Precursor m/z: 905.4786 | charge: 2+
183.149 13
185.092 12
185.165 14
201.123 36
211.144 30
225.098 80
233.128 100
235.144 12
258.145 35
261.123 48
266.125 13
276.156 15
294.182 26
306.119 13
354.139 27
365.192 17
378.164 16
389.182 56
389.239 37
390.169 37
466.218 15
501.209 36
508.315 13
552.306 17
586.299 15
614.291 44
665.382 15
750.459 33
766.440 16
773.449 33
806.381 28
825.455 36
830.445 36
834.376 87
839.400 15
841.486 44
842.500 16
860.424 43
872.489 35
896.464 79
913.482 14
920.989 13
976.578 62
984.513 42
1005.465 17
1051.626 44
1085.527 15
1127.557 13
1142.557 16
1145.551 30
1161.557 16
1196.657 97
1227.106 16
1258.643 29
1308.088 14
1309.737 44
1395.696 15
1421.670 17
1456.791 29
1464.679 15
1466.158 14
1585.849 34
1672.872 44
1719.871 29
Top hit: HSQ(+0.98)FIGYPITLYLEK, strong, 90% or HSQ(+0.98)FLGYPITLYLEK, very weak, 10%
These differ only by I and L, which have the same mass.
Mods: deamidation on Q3
Molecular formula: C87H128N18O24
Calculated mass: 1808.9349 Da
Precursor error: +4.3 ppm
Share of listed intensity explained: 57%
Bonds covered: 12 of 14
Measured neutral mass: 1808.943 Da
Order taken from the database: G6-Y7, E14-K15
Peak annotations (best match): internal-PI-CO 183.149, internal-PI 211.144, b2 225.098, internal-YP-CO 233.128, y2-H2O 258.145, internal-YP 261.123, y2 276.156, b3 354.139, y3 389.239, b8²⁺ 466.218, b4 501.209, y4 552.306, a5 586.299, b5 614.291, y5 665.382, y6 766.440, a7 806.381, b7 834.376, precursor-H2O²⁺ 896.464, y8 976.578, b10-H2O 1127.557, b10 1145.551, y10 1196.657, b11 1258.643, y11 1309.737, y12 1456.791, y13 1585.849, y14 1672.872

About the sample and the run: Species sampled: Homo sapiens. Sample details: run type: fraction series; material: cell lysate tryptic digest; method: 2D SCX-RP UHPLC-MS/MS, long gradients; fraction: SCX 500 mM salt step. The sample was digested using trypsin. MS/MS fragmentation: HCD.